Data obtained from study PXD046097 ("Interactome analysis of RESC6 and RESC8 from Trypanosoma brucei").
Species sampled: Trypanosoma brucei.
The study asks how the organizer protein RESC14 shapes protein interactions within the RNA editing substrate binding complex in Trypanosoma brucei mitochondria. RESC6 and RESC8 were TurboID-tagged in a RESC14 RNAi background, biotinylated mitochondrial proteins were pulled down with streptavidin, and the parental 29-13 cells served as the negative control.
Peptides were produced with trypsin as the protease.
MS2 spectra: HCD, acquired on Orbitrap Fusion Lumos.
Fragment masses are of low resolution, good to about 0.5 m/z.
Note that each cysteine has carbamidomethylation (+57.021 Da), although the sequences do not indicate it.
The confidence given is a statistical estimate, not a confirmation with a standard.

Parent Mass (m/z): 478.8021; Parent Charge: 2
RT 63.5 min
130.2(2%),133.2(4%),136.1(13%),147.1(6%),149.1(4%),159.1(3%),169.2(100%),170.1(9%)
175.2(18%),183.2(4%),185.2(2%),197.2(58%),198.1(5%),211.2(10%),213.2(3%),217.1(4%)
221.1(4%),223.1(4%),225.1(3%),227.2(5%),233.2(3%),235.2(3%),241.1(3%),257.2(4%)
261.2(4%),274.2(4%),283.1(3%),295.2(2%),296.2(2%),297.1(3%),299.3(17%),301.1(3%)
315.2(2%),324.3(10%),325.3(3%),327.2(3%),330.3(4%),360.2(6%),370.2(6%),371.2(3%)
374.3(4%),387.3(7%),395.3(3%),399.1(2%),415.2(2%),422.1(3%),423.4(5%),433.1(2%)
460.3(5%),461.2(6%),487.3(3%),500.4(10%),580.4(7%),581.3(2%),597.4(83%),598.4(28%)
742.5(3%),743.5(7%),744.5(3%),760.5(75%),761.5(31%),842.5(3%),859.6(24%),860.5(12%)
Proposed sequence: PVYPLLVR (confidence 99%)
Mods: none
Chemical formula: C47H77N11O10
Theoretical neutral mass: 955.5855 Da
Matched intensity: 76%
Backbone bonds with an ion: 7 of 7
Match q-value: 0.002
Protein: Uncharacterized protein (Tb11.47.0020, Q387C3)
Location: 388-395
Species: Trypanosoma brucei
Neutral mass: 955.590 Da
Cleavage: one end was not made by the enzyme
Order not shown by the fragments: none
Annotation: 175.2 [y_1] | 274.2 [y_2] | 387.3 [y_3] | 500.4 [y_4] | 597.4 [y_5] | 299.3 [y_5++] | 760.5 [y_6] | 859.6 [y_7] | 197.2 [b_2] | 360.2 [b_3] | 257.2 [y_2-NH3] | 370.2 [y_3-NH3] | 580.4 [y_5-NH3] | 742.5 [y_6-H2O] | 743.5 [y_6-NH3] | 169.2 [a_2] | 136.1 [immonium Y] | 581.3 [y_5-NH3 M+1] | 598.4 [y_5 M+1] | 744.5 [y_6-NH3 M+1] | 761.5 [y_6 M+1] | 860.5 [y_7 M+1]